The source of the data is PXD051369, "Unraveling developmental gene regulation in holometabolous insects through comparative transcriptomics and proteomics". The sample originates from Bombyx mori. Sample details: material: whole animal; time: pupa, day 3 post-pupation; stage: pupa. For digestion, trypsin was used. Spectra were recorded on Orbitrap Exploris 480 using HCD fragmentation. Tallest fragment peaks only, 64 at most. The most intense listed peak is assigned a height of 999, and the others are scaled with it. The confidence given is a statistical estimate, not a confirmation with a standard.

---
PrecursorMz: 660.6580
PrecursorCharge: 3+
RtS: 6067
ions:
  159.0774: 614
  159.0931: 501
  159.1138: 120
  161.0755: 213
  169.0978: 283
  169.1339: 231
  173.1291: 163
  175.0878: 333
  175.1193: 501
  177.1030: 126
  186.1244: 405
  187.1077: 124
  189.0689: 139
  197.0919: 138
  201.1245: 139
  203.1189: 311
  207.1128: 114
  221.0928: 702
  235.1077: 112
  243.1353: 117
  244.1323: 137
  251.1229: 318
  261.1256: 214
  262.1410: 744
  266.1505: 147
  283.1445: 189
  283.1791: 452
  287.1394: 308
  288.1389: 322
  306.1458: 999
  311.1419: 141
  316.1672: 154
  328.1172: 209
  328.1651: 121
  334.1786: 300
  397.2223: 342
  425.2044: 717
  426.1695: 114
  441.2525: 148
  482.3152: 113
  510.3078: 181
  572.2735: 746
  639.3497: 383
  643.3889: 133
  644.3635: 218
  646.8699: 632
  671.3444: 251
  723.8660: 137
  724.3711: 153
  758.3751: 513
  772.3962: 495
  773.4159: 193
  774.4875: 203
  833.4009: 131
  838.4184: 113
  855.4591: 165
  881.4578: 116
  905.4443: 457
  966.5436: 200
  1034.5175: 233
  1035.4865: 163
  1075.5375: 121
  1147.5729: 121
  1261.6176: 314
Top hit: TGFMPK(cam)NLEFSVFYDK
Certainty: probable, 90%
Mods: carbamidomethylation on K6 | Chemical formula: C93H134N20O26S | Calculated monoisotopic mass: 1978.9499 Da | Precursor mass error: +1.2 ppm | Intensity explained: 47% | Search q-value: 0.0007 | Measured neutral mass: 1978.952 Da
Peaks accounted for: 159.0774 b(2) | 244.1323 y(2)-H2O | 262.1410 y(2) | 288.1389 b(3)-H2O | 306.1458 b(3) | 316.1672 int. FSV-H2O | 334.1786 int. FSV | 397.2223 int. PK(cam)N | 425.2044 y(3) | 426.1695 int. FYD | 510.3078 int. PK(cam)NL | 572.2735 y(4) | 639.3497 int. PK(cam)NLE | 671.3444 y(5) | 723.8660 y(11) 2+ | 724.3711 y(11) 2+ 13C | 758.3751 y(6) | 772.3962 y(12) 2+ | 833.4009 b(7) | 905.4443 y(7) | 1075.5375 b(9) | 1147.5729 y(9) | 1261.6176 y(10)